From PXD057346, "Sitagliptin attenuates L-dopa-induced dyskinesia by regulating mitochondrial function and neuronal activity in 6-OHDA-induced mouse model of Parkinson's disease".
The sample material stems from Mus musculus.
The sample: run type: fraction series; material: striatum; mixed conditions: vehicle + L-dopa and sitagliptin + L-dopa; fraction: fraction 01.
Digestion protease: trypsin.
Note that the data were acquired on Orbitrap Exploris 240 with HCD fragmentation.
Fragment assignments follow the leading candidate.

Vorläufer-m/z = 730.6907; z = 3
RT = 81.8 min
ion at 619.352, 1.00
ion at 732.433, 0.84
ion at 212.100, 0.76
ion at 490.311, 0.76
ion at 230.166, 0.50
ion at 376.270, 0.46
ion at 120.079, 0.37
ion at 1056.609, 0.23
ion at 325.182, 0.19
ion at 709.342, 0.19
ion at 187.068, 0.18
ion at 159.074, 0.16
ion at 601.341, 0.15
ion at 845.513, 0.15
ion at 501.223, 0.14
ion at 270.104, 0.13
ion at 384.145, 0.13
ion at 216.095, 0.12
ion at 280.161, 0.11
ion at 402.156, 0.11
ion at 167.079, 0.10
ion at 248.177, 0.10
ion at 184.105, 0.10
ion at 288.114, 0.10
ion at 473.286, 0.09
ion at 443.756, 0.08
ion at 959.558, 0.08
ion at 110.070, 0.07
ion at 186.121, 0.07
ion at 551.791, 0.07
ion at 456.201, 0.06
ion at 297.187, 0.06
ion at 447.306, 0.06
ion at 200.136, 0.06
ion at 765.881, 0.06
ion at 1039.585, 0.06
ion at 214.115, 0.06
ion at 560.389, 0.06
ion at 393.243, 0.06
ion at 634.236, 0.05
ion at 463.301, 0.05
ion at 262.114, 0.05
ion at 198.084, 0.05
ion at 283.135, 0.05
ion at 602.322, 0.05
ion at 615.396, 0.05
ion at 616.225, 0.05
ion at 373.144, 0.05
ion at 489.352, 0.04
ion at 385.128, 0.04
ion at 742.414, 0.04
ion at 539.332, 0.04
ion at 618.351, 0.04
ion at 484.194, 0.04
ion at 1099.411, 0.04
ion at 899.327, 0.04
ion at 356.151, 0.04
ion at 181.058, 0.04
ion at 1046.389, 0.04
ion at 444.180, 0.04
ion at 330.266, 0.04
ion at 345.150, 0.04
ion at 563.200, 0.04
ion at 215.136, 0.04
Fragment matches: y(1) = 376.270, y(2) = 490.311, y(3) = 619.352, y(4) = 732.433, y(5) = 845.513, y(6) = 959.558, y(7) = 1056.609, b(2) = 187.068, b(3) = 288.114, b(4) = 402.156, b(5) = 501.223, y(2)-17 = 473.286, y(3)-18 = 601.341, y(3)-17 = 602.322, y(7)-17 = 1039.585, b(3)-18 = 270.104, b(4)-18 = 384.145, b(4)-17 = 385.128, b(5)-17 = 484.194, b(10)-17 = 899.327, b(11)-17 = 1046.389, a(2) = 159.074, int(PN-28) = 184.105, int(NV-28) = 186.121, int(TN-18) = 198.084, int(PN) = 212.100, int(NV) = 214.115, int(TN) = 216.095, int(GGF) = 262.114, int(APN) = 283.135, int(PNI) = 325.182, imm. F = 120.079, tag ion = 230.166
Top candidate: DATNVGDEGGFAPNILENK[+229.1629] 99%
Modifications: a TMT 6/10/11-plex tag on K19
Molecular formula: C91[13C]4H149N24[15N]O34
Calculated monoisotopic mass: 2189.0803 Da
Mass error: -13.7 ppm
Residues the ladder does not order: D1-A2, G6-A12